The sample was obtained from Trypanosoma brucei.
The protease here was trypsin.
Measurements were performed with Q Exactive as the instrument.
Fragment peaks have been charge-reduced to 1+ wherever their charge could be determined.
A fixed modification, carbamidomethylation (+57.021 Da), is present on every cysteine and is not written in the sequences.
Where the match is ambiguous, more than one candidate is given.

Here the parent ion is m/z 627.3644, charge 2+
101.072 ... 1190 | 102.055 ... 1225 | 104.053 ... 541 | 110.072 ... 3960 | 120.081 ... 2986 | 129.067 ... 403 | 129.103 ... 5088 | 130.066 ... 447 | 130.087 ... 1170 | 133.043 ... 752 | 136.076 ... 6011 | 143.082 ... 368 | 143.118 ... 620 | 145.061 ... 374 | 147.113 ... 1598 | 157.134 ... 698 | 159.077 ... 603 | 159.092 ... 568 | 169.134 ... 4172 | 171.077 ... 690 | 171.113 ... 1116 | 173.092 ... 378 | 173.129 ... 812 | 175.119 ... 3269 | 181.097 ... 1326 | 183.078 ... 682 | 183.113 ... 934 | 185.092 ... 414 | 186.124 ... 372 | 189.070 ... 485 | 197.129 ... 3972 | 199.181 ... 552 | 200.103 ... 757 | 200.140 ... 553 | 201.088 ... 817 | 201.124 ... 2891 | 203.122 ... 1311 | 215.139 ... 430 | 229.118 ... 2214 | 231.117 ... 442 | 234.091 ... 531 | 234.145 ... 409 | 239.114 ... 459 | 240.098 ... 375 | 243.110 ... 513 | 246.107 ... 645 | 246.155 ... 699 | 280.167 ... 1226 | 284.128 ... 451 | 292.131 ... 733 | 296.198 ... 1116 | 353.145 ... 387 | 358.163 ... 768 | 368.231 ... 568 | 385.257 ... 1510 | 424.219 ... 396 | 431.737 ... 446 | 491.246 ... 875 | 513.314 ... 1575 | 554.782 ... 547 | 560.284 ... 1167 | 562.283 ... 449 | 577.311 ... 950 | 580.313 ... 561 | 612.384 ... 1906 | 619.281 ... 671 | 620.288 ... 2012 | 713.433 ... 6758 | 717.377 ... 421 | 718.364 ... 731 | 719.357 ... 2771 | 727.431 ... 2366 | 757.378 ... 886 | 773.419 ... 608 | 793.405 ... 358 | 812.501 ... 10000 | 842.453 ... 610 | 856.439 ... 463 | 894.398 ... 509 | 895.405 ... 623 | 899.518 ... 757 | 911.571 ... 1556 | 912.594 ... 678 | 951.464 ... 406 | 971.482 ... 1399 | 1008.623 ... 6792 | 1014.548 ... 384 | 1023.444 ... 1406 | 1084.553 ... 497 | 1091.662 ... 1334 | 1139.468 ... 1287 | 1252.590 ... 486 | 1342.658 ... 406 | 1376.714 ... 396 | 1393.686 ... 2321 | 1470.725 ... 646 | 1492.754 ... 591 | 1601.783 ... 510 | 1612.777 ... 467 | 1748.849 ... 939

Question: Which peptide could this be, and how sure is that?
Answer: SGTPVVTVQPLR
Probability: 0.99

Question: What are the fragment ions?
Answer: 101.072 is imm Q, 145.061 is b2, 175.119 is y1, 246.107 is b3, 296.198 is internal PVV, 368.231 is y3-NH3, 385.257 is y3, 424.219 is b5-H2O, 513.314 is y4, 612.384 is y5, 713.433 is y6, 812.501 is y7, 911.571 is y8, 1008.623 is y9, 1091.662 is y10-H2O

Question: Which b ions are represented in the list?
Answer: b2 and b3.

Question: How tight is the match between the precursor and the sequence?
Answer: Referenced to the computed m/z of 627.3642, the error is +0.2 ppm.